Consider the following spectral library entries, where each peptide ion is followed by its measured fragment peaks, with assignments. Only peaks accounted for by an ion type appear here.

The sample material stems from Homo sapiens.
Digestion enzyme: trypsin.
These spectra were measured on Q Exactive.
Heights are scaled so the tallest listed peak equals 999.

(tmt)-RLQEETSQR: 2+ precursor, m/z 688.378
112.086=269 (imm. R-NH3)
158.092=341 (y_1-NH3)
175.118=999 (y_1)
230.170=338 (cleaved tag)
303.177=117 (y_2)
386.270=294 (b_1)
443.252=169 (b_5++)
491.257=383 (y_4)
601.322=127 (b_8++)
610.385=206 (b_3-NH3)
620.298=150 (y_5)
679.862=837 (precursor-NH3++)
739.427=213 (b_4-NH3)
756.451=109 (b_4)
859.394=133 (y_7-H2O)
868.467=230 (b_5-NH3)
885.500=160 (b_5)
990.481=334 (y_8)
1073.580=193 (b_7)
1173.642=155 (a_8)
1201.622=116 (b_8)
Conf.: 98%

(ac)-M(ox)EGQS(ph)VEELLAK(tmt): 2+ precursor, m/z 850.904
186.087=145 (int. GQ)
190.053=604 (b_1)
230.170=412 (cleaved tag)
259.092=127 (int. EE)
297.118=152 (int. EGQ-H2O)
315.129=124 (int. EGQ)
376.117=185 (b_3)
376.275=766 (y_1)
447.311=999 (y_2)
560.396=383 (y_3)
673.479=369 (y_4)
802.524=169 (y_5)
931.564=413 (y_6)
Conf.: 99%

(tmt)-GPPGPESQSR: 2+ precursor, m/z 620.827
112.086=127 (imm. R-NH3)
155.081=94 (int. PG)
158.092=353 (y_1-NH3)
175.118=763 (y_1)
199.107=82 (int. PE-CO)
216.097=81 (int. SQ)
227.102=133 (int. PE)
230.169=999 (cleaved tag)
245.123=135 (y_2-NH3)
259.196=292 (a_1)
287.190=570 (b_1)
352.171=59 (y_6++)
356.248=53 (a_2)
381.175=99 (int. PGPE)
384.243=202 (b_2)
390.209=93 (y_3)
453.303=77 (a_3)
460.215=98 (y_4-NH3)
477.240=442 (y_4)
477.734=119 (y_9++)
478.229=139 (int. PPGPE)
510.322=116 (a_4)
538.317=750 (b_4)
565.260=103 (int. PPGPES)
611.825=52 (precursor-H2O++)
703.334=162 (y_6)
736.419=91 (a_6)
743.324=59 (y_7-NH3)
760.354=324 (y_7)
764.410=264 (b_6)
833.434=73 (b_7-H2O)
840.383=147 (y_8-NH3)
857.408=411 (y_8)
937.433=270 (y_9-NH3)
954.464=330 (y_9)
979.503=68 (b_8)
Conf.: 99%

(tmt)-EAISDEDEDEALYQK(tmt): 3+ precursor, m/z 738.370
136.075=415 (imm. Y)
157.133=52 (int. AI-CO)
175.071=35 (int. SD-CO)
183.112=70 (int. IS-H2O)
185.055=101 (int. SD-H2O)
185.128=35 (int. AI)
201.087=39 (int. EA)
201.123=90 (int. IS)
203.066=65 (int. SD)
217.081=130 (int. DE-CO)
227.066=183 (int. DE-H2O)
230.170=617 (cleaved tag)
245.076=470 (int. DE)
316.113=41 (int. DEA)
331.217=51 (a_1)
342.093=72 (int. DED-H2O)
359.212=194 (b_1)
360.103=167 (int. DED)
376.275=999 (y_1)
402.255=49 (a_2)
430.249=413 (b_2)
447.136=49 (int. SDED)
486.324=58 (y_2-H2O)
487.306=206 (y_2-NH3)
504.333=520 (y_2)
515.337=123 (a_3)
543.332=563 (b_3)
602.370=47 (a_4)
612.354=37 (b_4-H2O)
630.364=258 (b_4)
667.395=595 (y_3)
727.383=49 (b_5-H2O)
745.390=628 (b_5)
780.480=128 (y_4)
846.441=59 (a_6)
851.519=82 (y_5)
874.433=308 (b_6)
971.449=43 (b_7-H2O)
989.459=452 (b_7)
1118.498=118 (b_8)
1215.512=37 (b_9-H2O)
1233.528=245 (b_9)
1362.572=68 (b_10)
Conf.: 99%